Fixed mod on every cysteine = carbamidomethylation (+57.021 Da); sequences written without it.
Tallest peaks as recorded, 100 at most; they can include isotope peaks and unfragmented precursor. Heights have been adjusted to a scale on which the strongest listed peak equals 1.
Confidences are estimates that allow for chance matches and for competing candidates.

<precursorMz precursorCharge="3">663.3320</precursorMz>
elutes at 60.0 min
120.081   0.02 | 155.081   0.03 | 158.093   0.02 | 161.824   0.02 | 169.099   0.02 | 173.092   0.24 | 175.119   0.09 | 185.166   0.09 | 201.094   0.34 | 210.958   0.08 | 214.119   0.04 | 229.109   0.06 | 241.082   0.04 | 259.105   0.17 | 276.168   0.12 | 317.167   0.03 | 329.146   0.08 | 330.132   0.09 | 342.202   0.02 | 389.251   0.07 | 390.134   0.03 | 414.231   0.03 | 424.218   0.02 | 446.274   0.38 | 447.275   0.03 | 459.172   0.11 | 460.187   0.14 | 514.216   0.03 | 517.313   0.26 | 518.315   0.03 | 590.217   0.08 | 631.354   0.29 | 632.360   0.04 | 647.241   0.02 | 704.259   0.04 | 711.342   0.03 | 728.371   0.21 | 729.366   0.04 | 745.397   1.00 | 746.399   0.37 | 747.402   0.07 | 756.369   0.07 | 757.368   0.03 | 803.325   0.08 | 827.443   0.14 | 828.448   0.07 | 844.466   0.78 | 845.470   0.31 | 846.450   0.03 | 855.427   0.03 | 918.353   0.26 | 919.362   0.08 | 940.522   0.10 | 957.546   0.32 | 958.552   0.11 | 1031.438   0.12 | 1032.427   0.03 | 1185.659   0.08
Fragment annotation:
158.093 y1-NH3
173.092 a2
175.119 y1
214.119 VN internal
276.168 y2
329.146 GGVD internal
330.132 b3
342.202 DIL internal
389.251 y3
390.134 EEM internal
446.274 y4
447.275 y4 13C
459.172 b4
517.313 y5
518.315 y5 13C
590.217 b5
631.354 y6
632.360 y6 13C
647.241 b6
704.259 b7
728.371 y7-NH3
745.397 y7
746.399 y7 13C
747.402 y7 13C2
803.325 b8
827.443 y8-NH3
828.448 y8-NH3 13C
844.466 y8
845.470 y8 13C
918.353 b9
919.362 b9 13C
940.522 y9-NH3
957.546 y9
958.552 y9 13C
1031.438 b10
1185.659 y11
Proposed peptide: AEEEMGGVDILVNNAGITR
Confidence: near certain, 99%
Formula: C82H138N24O31S
Error: +3.1 ppm
Matched intensity: 82%
From protein: 3-oxoacyl-[acyl-carrier-protein] reductase (fabG, Q57EQ9)
Species: Brucella abortus
Residues the ladder does not order: A1-E3

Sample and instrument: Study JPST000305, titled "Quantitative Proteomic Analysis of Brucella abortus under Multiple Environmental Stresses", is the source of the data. In terms of species, the sample is from Brucella abortus. Digestion was done with trypsin. Spectra from Q Exactive.